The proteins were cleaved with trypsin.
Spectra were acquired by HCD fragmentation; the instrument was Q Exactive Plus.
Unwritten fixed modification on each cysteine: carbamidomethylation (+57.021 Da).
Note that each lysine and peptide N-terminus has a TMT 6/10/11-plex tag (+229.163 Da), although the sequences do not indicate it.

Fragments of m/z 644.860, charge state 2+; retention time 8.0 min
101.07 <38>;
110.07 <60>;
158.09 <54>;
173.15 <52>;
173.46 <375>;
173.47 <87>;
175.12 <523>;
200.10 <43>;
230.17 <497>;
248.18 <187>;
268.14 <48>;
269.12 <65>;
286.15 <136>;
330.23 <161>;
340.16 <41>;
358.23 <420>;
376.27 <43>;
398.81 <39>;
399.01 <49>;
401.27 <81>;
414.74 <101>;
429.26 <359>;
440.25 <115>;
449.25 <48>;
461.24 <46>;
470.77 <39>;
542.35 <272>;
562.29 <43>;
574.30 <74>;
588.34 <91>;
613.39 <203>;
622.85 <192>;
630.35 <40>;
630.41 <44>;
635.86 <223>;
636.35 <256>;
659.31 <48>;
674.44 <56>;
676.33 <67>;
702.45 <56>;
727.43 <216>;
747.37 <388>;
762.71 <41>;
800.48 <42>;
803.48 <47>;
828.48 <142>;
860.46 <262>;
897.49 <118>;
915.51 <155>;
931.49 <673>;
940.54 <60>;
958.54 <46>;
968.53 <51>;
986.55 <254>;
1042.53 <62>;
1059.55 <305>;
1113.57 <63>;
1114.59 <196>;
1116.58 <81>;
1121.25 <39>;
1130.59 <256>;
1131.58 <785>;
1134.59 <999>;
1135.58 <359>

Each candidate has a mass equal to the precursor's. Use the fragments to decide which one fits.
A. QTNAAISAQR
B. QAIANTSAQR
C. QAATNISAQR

Candidate B. Matched b and y ions by option: 8 for A, 16 for B and 10 for C.

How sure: 99%
Annotated peaks:
101.07 immonium Q
158.09 y1-NH3+
175.12 y1+
200.10 internal AQ
230.17 tag ion
286.15 y2-NH3+
330.23 a1+
358.23 b1+
401.27 a2+
429.26 b2+
461.24 y4+
542.35 b3+
562.29 y5+
613.39 b4+
635.86 precursor-H2O++
636.35 precursor-NH3++
659.31 y6-NH3+
676.33 y6+
727.43 b5+
747.37 y7+
800.48 a6+
828.48 b6+
860.46 y8+
897.49 b7-H2O+
915.51 b7+
931.49 y9+
958.54 a8+
968.53 b8-H2O+
986.55 b8+
1114.59 b9+